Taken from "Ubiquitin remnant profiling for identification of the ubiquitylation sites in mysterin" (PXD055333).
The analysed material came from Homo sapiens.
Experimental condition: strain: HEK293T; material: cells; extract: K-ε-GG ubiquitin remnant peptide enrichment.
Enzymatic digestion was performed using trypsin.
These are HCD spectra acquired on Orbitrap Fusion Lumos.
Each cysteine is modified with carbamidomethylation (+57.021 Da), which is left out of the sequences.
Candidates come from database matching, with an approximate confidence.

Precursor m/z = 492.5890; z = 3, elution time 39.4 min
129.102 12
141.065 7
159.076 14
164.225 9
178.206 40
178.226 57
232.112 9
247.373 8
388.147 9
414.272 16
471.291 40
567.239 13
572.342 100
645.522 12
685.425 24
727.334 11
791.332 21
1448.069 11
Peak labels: y4 (414.272); y5 (471.291); y6 (572.342); y7 (685.425); b7 (791.332); y1-H2O (129.102); b7-CH4SO (727.334); a2 (159.076)
Leading candidate: GEM[Oxidation]K[GG]GSAITGPVAK - fairly high, 90%
Mods: oxidation on M3 and a diglycine remnant of ubiquitin on K4 | Molecular formula: C61H106N18O22S | Share of listed intensity explained: 57% | Observed mass: 1474.745 Da | Order taken from the database: G1-A7, P11-K14